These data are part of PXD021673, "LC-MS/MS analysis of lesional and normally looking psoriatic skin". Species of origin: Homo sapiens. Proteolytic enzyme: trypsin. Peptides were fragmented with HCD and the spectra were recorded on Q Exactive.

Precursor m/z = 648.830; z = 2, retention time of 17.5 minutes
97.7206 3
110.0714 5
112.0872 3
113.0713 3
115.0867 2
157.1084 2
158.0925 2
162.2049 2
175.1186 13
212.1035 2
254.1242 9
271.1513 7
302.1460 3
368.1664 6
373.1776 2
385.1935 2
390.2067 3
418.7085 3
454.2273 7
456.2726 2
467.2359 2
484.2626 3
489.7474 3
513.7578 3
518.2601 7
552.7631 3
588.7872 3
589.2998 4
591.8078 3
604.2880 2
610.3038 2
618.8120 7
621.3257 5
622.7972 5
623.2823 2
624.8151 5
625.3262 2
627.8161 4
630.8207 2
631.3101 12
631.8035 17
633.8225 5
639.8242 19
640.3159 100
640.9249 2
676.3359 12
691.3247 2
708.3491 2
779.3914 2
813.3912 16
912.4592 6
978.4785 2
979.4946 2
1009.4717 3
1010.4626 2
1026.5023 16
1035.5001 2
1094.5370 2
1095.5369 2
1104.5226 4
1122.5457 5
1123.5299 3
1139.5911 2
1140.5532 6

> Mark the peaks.
110.07	immonium H
112.09	immonium R-NH3
157.11	y1-H2O
158.09	y1-NH3
175.12	y1
254.12	b2-NH3
271.15	b2
302.15	y3-NH3
368.17	b3-NH3
373.18	y4-NH3
385.19	b3
390.21	y4
418.71	b8^2+
454.23	b9^2+
467.24	b4-NH3
484.26	b4
489.75	b10^2+
513.76	y11^2+
518.26	y6
552.76	b12-H2O^2+
589.30	y7
591.81	y12^2+
604.29	b5-NH3
621.33	b5
639.82	parent-H2O^2+
640.32	parent-NH3^2+
676.34	y8
691.32	b6-NH3
708.35	b6
779.39	b7
813.39	y9
912.46	y10
978.48	b10
1009.47	y11-NH3
1026.50	y11
1035.50	b11
1094.54	a12
1095.54	a12 isotope
1104.52	b12-H2O
1122.55	b12

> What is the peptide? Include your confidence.
NRNVHSAGAAGSR
Conf.: 99%

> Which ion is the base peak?
The peak at m/z 640.3159 is parent-NH3^2+: the whole peptide after loss of ammonia.